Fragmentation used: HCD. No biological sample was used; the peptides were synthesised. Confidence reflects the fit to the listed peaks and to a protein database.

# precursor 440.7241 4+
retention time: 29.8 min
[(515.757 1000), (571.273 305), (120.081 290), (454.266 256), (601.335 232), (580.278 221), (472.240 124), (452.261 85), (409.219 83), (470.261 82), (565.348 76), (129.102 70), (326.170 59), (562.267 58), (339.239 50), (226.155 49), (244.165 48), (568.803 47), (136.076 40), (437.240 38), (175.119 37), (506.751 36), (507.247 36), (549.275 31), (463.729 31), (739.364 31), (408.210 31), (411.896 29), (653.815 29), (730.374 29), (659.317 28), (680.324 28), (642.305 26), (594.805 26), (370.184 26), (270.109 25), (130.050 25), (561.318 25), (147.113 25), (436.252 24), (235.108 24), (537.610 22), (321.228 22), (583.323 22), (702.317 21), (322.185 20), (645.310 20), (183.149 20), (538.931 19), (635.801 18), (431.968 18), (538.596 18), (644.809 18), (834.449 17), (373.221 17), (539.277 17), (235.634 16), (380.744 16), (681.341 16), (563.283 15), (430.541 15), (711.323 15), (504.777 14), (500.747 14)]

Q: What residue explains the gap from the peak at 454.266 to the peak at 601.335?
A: Taking the difference yields 147.069, in agreement with phenylalanine (F), residue mass 147.068.

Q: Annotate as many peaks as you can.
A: y1 = 175.119, y2 = 322.185, y3 = 409.219, y5 = 659.317, y6 2+ = 408.210, y7 2+ = 472.240, y8 2+ = 515.757, y9 2+ = 580.278, y10 2+ = 653.815, y11 2+ = 711.323, b2 = 226.155, b3 = 339.239, b4 = 454.266, b5 = 601.335, b6 = 730.374, b10 2+ = 594.805, y7-NH3 2+ = 463.729, y8-H2O 2+ = 506.751, y8-NH3 2+ = 507.247, y9-H2O 2+ = 571.273, y10-H2O 2+ = 644.809, y11-H2O 2+ = 702.317, b3-H2O = 321.228, b4-H2O = 436.252, b4-NH3 = 437.240, b5-H2O = 583.323, SF internal = 235.108, PLD internal = 326.170, immonium F = 120.081, immonium Y = 136.076, y10-H2O 2+ M+1 = 645.310

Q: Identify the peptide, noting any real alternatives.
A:
1. KPLDFESQRSYSFR | 99%